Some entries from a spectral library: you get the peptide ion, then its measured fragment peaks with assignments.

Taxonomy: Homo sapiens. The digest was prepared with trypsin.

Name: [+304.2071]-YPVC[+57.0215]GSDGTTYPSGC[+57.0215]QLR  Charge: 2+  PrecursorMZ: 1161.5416
158.09 0.044 (y1-NH3)
169.13 0.098 (int(PV-CO))
175.12 0.179 (y1)
178.25 0.065
186.64 0.036
197.13 0.044 (int(PV))
218.06 0.038 (int(C[+57.0215]G))
230.17 0.173
232.18 0.038
242.11 0.048 (int(PSG))
248.19 0.040
304.23 0.085
305.09 0.050 (int(C[+57.0215]GS))
305.21 0.385 (cleaved tag)
346.12 0.058 (int(GC[+57.0215]Q))
357.16 0.097 (int(PVC[+57.0215]))
374.15 0.057
402.14 0.049 (int(PSGC[+57.0215]))
418.30 0.068
440.28 0.638 (a1)
453.38 0.035
468.28 0.541 (b1)
530.20 0.102 (int(PSGC[+57.0215]Q))
615.29 0.046
616.24 0.065 (int(PVC[+57.0215]GSD))
618.51 0.038
633.31 0.076 (y5)
643.29 0.039 (int(PSGC[+57.0215]QL))
664.40 0.071 (b3)
720.34 0.042 (y6)
757.37 0.067
775.46 0.055
800.37 0.186 (y7-NH3)
817.40 0.325 (y7)
963.43 0.042 (y8-NH3)
964.44 0.048 (y8-NH3 isotope)
980.46 0.119 (y8)
991.02 0.038
1009.13 0.050
1081.51 0.102 (y9)
1082.51 0.118 (y9 isotope)
1184.55 0.045
1195.55 0.055
1196.55 0.183
1223.57 0.085 (b9-H2O)
1239.58 0.672 (y11)
1240.58 1.000 (y11 isotope)
1354.60 0.066 (y12)
1356.61 0.047
1442.63 0.075
1498.65 0.062 (y14)
1499.66 0.152
1658.69 0.048 (y15)
1659.69 0.133
1759.75 0.066
1764.79 0.056
1811.78 0.055
1824.71 0.042
1837.80 0.052
1854.80 0.067 (y17)
1855.80 0.335
1856.81 0.416
1980.03 0.053
1980.17 0.068
Reliability: 99%